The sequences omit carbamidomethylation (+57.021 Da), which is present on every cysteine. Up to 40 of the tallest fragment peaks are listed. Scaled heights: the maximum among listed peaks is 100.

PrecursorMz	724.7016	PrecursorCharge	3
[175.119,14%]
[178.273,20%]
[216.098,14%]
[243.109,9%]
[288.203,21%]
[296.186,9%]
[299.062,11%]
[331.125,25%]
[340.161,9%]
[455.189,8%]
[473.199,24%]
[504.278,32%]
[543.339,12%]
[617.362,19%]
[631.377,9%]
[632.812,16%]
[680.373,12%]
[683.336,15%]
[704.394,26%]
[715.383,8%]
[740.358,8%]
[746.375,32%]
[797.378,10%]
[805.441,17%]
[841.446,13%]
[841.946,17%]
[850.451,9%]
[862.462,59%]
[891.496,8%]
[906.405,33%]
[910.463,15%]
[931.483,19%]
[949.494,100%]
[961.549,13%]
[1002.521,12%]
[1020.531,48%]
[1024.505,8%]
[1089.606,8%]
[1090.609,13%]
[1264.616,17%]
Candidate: AASQDPIGGLNQASGTSLSEIR
Posterior probability: 0.99
Alternative assignments: none found
Calculated monoisotopic mass: 2171.0818 Da
Explained intensity: 71%
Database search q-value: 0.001
Protein's organism: Saccharomyces cerevisiae
Observed mass: 2171.083 Da
Marked peaks: y1 175.119 | SQ internal 216.098 | NQ internal 243.109 | y2 288.203 | SQD internal 331.125 | b4-H2O 340.161 | b5-H2O 455.189 | b5 473.199 | y4 504.278 | y5 617.362 | b7 683.336 | y6 704.394 | b8 740.358 | b9 797.378 | y7 805.441 | y17-H2O^2 841.446 | y17-NH3^2 841.946 | y17^2 850.451 | y8 862.462 | b10 910.463 | y9-H2O 931.483 | y9 949.494 | y10-H2O 1002.521 | y10 1020.531 | b11 1024.505

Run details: The origin of the sample is Saccharomyces cerevisiae. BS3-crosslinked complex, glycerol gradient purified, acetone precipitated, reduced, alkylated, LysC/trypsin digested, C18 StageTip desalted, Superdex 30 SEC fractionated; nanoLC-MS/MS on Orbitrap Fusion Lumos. Conditions of this sample: run type: fraction series; material: purified MCM2-7 double hexamer-Sld3/Sld7 protein complex; treatment: BS3 crosslinking; dose: 5 mM BS3; extract: tryptic peptides, size exclusion enriched crosslinked peptides; fraction: SEC fraction 9. Digestion enzyme: trypsin. MS instrument: Orbitrap Fusion Lumos.